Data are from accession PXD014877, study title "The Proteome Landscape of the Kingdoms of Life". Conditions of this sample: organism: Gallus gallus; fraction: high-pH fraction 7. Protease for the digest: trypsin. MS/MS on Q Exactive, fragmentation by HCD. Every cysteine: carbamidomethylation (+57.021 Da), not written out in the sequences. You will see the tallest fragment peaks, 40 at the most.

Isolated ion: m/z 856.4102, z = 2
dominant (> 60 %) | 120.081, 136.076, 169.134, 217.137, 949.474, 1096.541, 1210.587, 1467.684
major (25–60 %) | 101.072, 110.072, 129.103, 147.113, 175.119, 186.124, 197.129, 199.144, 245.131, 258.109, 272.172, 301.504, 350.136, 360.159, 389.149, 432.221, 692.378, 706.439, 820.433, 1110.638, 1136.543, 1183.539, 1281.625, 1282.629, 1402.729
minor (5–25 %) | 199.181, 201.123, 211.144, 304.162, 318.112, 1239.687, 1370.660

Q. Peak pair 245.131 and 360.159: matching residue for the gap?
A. The separation is 115.028, consistent with aspartate (D) at residue mass 115.027.

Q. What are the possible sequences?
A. IMDAANFEQFLQER, 0.99

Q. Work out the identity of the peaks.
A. 120.08 (immonium F), 1210.59 (y9), 217.14 (a2), 949.47 (y7), 1096.54 (y8), 1467.68 (y12), 360.16 (b3), 175.12 (y1), 1282.63 (y10+i), 1281.63 (y10), 820.43 (y6), 101.07 (immonium Q), 432.22 (y3), 692.38 (y5), 245.13 (b2), 258.11 (int EQ), 389.15 (int MDAA), 304.16 (y2), 318.11 (int MDA)

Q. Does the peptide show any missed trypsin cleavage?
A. Missed sites: 0.